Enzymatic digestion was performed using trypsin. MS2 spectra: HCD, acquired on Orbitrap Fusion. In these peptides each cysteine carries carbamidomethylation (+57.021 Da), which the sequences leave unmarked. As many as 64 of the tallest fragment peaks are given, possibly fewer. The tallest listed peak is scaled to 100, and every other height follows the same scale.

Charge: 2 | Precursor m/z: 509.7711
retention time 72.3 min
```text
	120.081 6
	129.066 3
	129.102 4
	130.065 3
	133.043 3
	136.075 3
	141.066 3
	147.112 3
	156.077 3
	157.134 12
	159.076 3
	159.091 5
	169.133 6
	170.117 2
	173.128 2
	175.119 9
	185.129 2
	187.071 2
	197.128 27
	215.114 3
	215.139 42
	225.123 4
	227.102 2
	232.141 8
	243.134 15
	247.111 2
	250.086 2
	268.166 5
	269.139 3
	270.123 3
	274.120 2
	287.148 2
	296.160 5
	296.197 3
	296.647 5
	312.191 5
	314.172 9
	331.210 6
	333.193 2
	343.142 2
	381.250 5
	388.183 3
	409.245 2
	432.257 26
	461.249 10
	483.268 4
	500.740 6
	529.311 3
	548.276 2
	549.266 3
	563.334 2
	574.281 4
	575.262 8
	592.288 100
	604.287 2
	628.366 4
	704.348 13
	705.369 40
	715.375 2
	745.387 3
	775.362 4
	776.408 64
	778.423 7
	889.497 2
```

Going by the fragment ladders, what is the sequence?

The precursor is at m/z 509.7711, its charge is 2+, and its neutral mass is 1017.528 Da.

Reading from the C-terminal end, the y series starts at water plus a proton (19.018):
y1 175.119: +156.101 = R
y2 232.141: +57.022 = G
y3 331.210: +99.069 = V
y4 432.257: +101.047 = T
y5 592.288: +160.031 = C(+57.02)
y6 705.369: +113.081 = L/I
y7 776.408: +71.039 = A
y8 889.497: +113.089 = L/I
Last y -> MH+ (whole peptide): 129.04 = E

b series, read from the N-terminus, starting from a proton (1.007):
b2 243.134: +242.127 = a gap (could be E + L/I, or K + N, in either order)
b3 314.172: +71.038 = A

Peptide match ELAICTVGR; calc. mass 1017.528 Da. These steps cannot tell L from I.

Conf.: almost certain, 99%
Peak assignments: C(cam) immonium = 133.043, internal-LA-28 = 157.134, y1 = 175.119, internal-LA = 185.129, y2-17 = 215.114, a2 = 215.139, b2-18 = 225.123, y2 = 232.141, b2 = 243.134, internal-IC = 274.120, b3-18 = 296.160, y5(2+) = 296.647, b3 = 314.172, y3 = 331.210, b4-18 = 409.245, y4 = 432.257, y5-18 = 574.281, y5-17 = 575.262, y5 = 592.288, y6 = 705.369, y7 = 776.408, y8 = 889.497